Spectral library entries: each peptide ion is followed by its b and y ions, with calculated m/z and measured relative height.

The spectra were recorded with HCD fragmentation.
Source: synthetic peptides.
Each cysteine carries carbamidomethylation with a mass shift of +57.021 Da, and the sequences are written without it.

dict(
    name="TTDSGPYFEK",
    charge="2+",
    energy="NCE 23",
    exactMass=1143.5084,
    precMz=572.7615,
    m_z=[147.113, 203.103, 276.155, 318.130, 342.174, 370.684, 405.162, 414.200, 423.224, 462.183, 471.714, 522.238, 559.236, 586.287, 683.340, 722.299, 740.361, 827.393, 869.368, 942.420, 998.410, 1043.468],
    intensity=[4.5, 55.1, 5.3, 9.2, 0.3, 0.4, 6.4, 0.6, 6.5, 2.6, 2.2, 10.8, 0.2, 1.0, 12.5, 1.2, 21.1, 28.8, 1.4, 100.0, 1.3, 8.1],
    ion=["y1", "b2", "y2", "b3", "y5^2+", "y6^2+", "b4", "y7^2+", "y3", "b5", "y8^2+", "y9^2+", "b6", "y4", "y5", "b7", "y6", "y7", "b8", "y8", "b9", "y9"]
)

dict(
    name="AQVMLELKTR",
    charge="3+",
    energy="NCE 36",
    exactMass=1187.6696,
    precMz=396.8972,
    m_z=[175.119, 200.103, 259.176, 276.167, 299.171, 323.698, 380.240, 404.262, 445.760, 517.346, 646.388, 759.472, 890.513],
    intensity=[46.8, 36.0, 5.7, 26.8, 4.9, 2.1, 13.5, 36.7, 7.4, 82.1, 100.0, 90.4, 33.7],
    ion=["y1", "b2", "y4^2+", "y2", "b3", "y5^2+", "y6^2+", "y3", "y7^2+", "y4", "y5", "y6", "y7"]
)

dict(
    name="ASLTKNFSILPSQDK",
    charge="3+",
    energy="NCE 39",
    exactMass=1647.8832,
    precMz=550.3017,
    m_z=[147.113, 159.076, 262.140, 272.160, 287.645, 344.187, 373.208, 381.711, 390.198, 477.230, 501.303, 574.283, 615.346, 630.353, 687.367, 689.372, 762.414, 800.451, 849.446, 887.483, 962.531, 1034.552, 1148.595],
    intensity=[7.2, 6.9, 12.5, 1.6, 16.2, 2.4, 2.2, 0.5, 9.0, 35.5, 2.3, 100.0, 6.3, 0.6, 15.9, 0.4, 5.0, 3.1, 7.7, 2.0, 2.8, 1.0, 0.9],
    ion=["y1", "b2", "y2", "b3", "y5^2+", "y6^2+", "b4", "b7^2+", "y3", "y4", "b5", "y5", "b6", "b12^2+", "y6", "y12^2+", "b7", "y7", "b8", "y8", "b9", "y9", "y10"]
)

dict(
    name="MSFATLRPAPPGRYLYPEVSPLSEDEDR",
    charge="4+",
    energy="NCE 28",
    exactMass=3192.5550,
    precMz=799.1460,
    m_z=[175.119, 219.080, 290.146, 366.148, 419.188, 480.717, 488.258, 524.233, 534.215, 536.784, 663.258, 745.386, 750.290, 768.347, 807.418, 829.945, 848.422, 863.374, 886.117, 911.477, 919.800, 943.479, 960.003, 960.427, 975.508, 992.501, 1021.512, 1024.525, 1047.459, 1061.508, 1074.059, 1110.034, 1117.575, 1146.527, 1194.079, 1222.643, 1372.623],
    intensity=[16.8, 16.3, 8.6, 5.8, 16.1, 60.2, 2.6, 18.0, 14.9, 2.3, 14.7, 3.4, 75.3, 2.2, 5.1, 3.6, 2.2, 32.0, 2.5, 27.8, 18.2, 31.5, 4.5, 71.8, 8.9, 56.4, 60.6, 100.0, 24.4, 6.8, 25.7, 10.2, 58.8, 10.9, 7.3, 3.7, 4.1],
    ion=["y1", "b2", "y2", "b3", "y3", "y8^2+", "b9^2+", "y9^2+", "y4", "b10^2+", "y5", "b20^3+", "y6", "y13^2+", "b7", "b15^2+", "y22^3+", "y7", "y23^3+", "b16^2+", "y24^3+", "y25^3+", "b17^2+", "y8", "b9", "y26^3+", "y27^3+", "b18^2+", "y9", "y18^2+", "b19^2+", "y19^2+", "b20^2+", "y10", "y21^2+", "b22^2+", "y12"]
)

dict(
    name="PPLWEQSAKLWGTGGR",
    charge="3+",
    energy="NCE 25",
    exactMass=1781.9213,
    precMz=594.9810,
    m_z=[308.197, 373.701, 390.210, 437.748, 447.231, 516.783, 519.274, 575.816, 580.812, 623.319, 633.310, 645.333, 668.856, 697.367, 738.373, 746.394, 751.377, 794.915, 843.442, 874.489, 909.446, 1037.542],
    intensity=[3.1, 13.1, 5.2, 15.3, 80.1, 4.5, 5.4, 78.1, 5.3, 4.8, 100.0, 5.2, 31.8, 5.7, 17.5, 42.9, 5.3, 27.4, 73.1, 5.6, 42.8, 26.8],
    ion=["b3", "y7^2+", "y4", "y8^2+", "y5", "y10^2+", "b9^2+", "b10^2+", "y11^2+", "b5", "y6", "y12^2+", "b11^2+", "b12^2+", "y13^2+", "y7", "b6", "y14^2+", "y15^2+", "y8", "b8", "b9"]
)

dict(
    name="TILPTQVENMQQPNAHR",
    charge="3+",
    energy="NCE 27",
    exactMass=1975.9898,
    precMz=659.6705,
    m_z=[175.119, 215.139, 297.659, 312.178, 328.223, 383.215, 497.258, 594.311, 612.781, 662.315, 722.369, 726.344, 776.868, 825.394, 850.428, 881.936, 981.468, 996.536, 1095.511, 1224.554, 1323.622],
    intensity=[7.8, 79.0, 7.0, 3.6, 14.2, 2.2, 1.6, 49.3, 2.9, 8.1, 12.2, 6.8, 11.3, 100.0, 9.9, 50.4, 2.9, 2.7, 5.6, 7.8, 4.2],
    ion=["y1", "b2", "y5^2+", "y2", "b3", "y3", "y4", "y5", "y10^2+", "y11^2+", "y6", "y12^2+", "y13^2+", "y14^2+", "y7", "y15^2+", "y8", "b9", "y9", "y10", "y11"]
)

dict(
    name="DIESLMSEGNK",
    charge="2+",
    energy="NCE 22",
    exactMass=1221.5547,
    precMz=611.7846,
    m_z=[147.113, 229.118, 318.177, 358.161, 445.193, 447.220, 497.729, 534.252, 558.277, 665.292, 689.317, 778.376, 865.408, 994.451],
    intensity=[11.7, 54.5, 10.8, 28.7, 19.8, 4.7, 23.0, 47.0, 12.1, 75.4, 13.9, 21.4, 68.2, 100.0],
    ion=["y1", "b2", "y3", "b3", "b4", "y4", "y9^2+", "y5", "b5", "y6", "b6", "y7", "y8", "y9"]
)

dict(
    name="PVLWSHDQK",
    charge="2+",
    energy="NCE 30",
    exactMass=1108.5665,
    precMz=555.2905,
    m_z=[147.113, 197.128, 275.171, 310.213, 390.198, 400.688, 418.208, 457.230, 482.238, 496.292, 506.764, 527.257, 583.324, 614.289, 720.383, 800.369, 835.410, 913.453, 963.468, 1012.521],
    intensity=[11.1, 72.5, 15.8, 26.3, 7.8, 1.7, 1.2, 13.8, 1.7, 4.0, 6.9, 13.9, 1.4, 33.6, 1.7, 59.8, 22.2, 100.0, 1.5, 19.3],
    ion=["y1", "b2", "y2", "b3", "y3", "y6^2+", "b7^2+", "y7^2+", "b8^2+", "b4", "y8^2+", "y4", "b5", "y5", "b6", "y6", "b7", "y7", "b8", "y8"]
)

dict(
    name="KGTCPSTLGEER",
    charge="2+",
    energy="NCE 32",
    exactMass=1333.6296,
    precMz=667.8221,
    m_z=[175.119, 186.124, 287.171, 304.162, 444.725, 447.202, 490.226, 603.310, 704.357, 791.389, 888.442, 1031.483, 1048.473, 1149.521, 1206.542],
    intensity=[23.1, 8.5, 6.2, 25.0, 5.0, 11.4, 8.8, 8.2, 9.0, 9.1, 100.0, 8.2, 18.1, 14.1, 39.8],
    ion=["y1", "b2", "b3", "y2", "y8^2+", "b4", "y4", "y5", "y6", "y7", "y8", "b10", "y9", "y10", "y11"]
)

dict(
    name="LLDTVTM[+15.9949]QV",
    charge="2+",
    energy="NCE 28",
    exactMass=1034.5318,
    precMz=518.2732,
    m_z=[118.086, 227.175, 246.145, 342.202, 393.180, 443.250, 494.228, 643.366, 790.401, 918.460],
    intensity=[100.0, 44.6, 31.6, 16.9, 24.4, 13.0, 30.0, 11.9, 15.2, 36.5],
    ion=["y1", "b2", "y2", "b3", "y3", "b4", "y4", "b6", "b7", "b8"]
)

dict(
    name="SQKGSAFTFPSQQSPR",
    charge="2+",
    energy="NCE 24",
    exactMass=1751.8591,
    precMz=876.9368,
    m_z=[175.119, 216.098, 272.172, 344.193, 359.204, 401.214, 487.262, 488.246, 559.283, 615.321, 702.353, 706.352, 769.392, 799.406, 807.400, 946.474, 954.468, 1047.522, 1194.590, 1265.627, 1266.611, 1352.659, 1394.670, 1409.681, 1537.776],
    intensity=[4.7, 27.1, 9.3, 15.6, 10.0, 13.1, 5.1, 14.6, 23.7, 3.4, 5.1, 25.9, 98.0, 100.0, 15.8, 50.0, 43.4, 61.2, 52.3, 23.1, 8.3, 16.0, 6.2, 66.6, 5.8],
    ion=["y1", "b2", "y2", "b3", "y3", "b4", "y4", "b5", "b6", "y5", "y6", "b7", "y14^2+", "y7", "b8", "y8", "b9", "y9", "y10", "y11", "b12", "y12", "b13", "y13", "y14"]
)

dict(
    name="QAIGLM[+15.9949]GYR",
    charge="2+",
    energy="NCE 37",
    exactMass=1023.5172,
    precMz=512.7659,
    m_z=[175.119, 200.103, 271.623, 313.187, 328.165, 338.182, 356.676, 370.208, 395.204, 413.218, 542.239, 630.328, 655.323, 712.345, 825.429, 896.466],
    intensity=[31.0, 42.5, 3.7, 14.7, 5.0, 6.4, 0.7, 1.1, 53.1, 3.5, 54.9, 2.4, 15.1, 100.0, 31.3, 6.8],
    ion=["y1", "b2", "y4^2+", "b3", "y5^2+", "y2", "y6^2+", "b4", "y3", "y7^2+", "y4", "b6", "y5", "y6", "y7", "y8"]
)